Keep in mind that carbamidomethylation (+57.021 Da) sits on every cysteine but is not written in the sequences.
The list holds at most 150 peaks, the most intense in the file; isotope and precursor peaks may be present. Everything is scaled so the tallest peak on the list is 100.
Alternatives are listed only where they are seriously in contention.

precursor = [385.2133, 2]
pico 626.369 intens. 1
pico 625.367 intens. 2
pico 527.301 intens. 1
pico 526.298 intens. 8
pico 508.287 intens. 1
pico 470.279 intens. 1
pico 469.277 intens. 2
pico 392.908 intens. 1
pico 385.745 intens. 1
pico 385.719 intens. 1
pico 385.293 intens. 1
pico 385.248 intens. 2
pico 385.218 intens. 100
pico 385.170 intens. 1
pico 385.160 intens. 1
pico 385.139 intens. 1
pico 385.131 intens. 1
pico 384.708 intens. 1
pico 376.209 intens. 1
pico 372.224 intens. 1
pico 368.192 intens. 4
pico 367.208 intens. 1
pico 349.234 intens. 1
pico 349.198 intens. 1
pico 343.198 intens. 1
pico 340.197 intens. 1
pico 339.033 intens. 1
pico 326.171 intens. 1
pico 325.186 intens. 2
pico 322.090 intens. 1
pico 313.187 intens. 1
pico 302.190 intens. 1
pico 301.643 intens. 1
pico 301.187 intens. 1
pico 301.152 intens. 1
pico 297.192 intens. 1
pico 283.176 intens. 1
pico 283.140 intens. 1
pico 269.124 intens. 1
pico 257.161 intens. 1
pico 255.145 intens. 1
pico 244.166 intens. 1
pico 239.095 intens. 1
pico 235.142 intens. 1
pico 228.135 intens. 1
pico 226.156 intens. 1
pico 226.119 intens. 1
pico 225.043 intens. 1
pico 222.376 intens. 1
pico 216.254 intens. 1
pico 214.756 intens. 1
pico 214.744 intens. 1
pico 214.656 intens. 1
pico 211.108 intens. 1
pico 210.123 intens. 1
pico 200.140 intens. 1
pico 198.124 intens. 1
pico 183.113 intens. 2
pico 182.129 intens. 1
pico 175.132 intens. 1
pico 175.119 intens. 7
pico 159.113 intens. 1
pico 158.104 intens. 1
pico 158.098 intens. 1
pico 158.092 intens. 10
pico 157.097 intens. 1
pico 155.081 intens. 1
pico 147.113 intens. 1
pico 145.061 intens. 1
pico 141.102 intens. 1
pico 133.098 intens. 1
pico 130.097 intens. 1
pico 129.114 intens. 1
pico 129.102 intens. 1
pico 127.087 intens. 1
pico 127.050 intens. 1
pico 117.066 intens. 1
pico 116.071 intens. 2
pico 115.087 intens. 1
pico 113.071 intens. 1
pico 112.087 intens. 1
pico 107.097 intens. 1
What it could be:
  GSVGPAGPK (very high, 99%)
Modifications: none
Theoretical neutral mass: 768.4130 Da
Bonds covered: 7 of 8
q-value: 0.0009
Source protein: Collagen alpha-1(II) chain (col1a1.L, A0A1L8ESC0)
Position in protein: 498-506
Taxon: Xenopus laevis
Precursor neutral mass: 768.412 Da
Residues whose order the peaks leave open: G1-S2
Assigned peaks: {"117.066": "a2", "127.050": "b2-18", "129.102": "y1-18", "145.061": "b2", "147.113": "y1", "226.119": "b3-18", "226.156": "y2-18", "235.142": "y5^2", "244.166": "y2", "283.140": "b4-18", "283.176": "y3-18", "301.152": "b4", "301.187": "y3", "302.190": "y3+i", "313.187": "y7^2", "325.186": "internal-VGPA", "372.224": "y4", "376.209": "p-18^2", "469.277": "y5", "470.279": "y5+i", "526.298": "y6", "527.301": "y6+i", "625.367": "y7", "626.369": "y7+i"}

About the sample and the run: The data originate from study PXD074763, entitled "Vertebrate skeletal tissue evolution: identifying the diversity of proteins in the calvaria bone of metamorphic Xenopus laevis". The sample material stems from Xenopus laevis. The study characterises the protein composition of calvaria (frontoparietal) bone from metamorphic Xenopus laevis tadpoles, to compare variation between sister proteins produced by gene duplication. Bone matrix proteins were extracted sequentially with guanidine (E1) and then EDTA (E2) and analysed by shotgun proteomics. Digest: trypsin. Note that the data were acquired on Q Exactive HF-X with HCD fragmentation.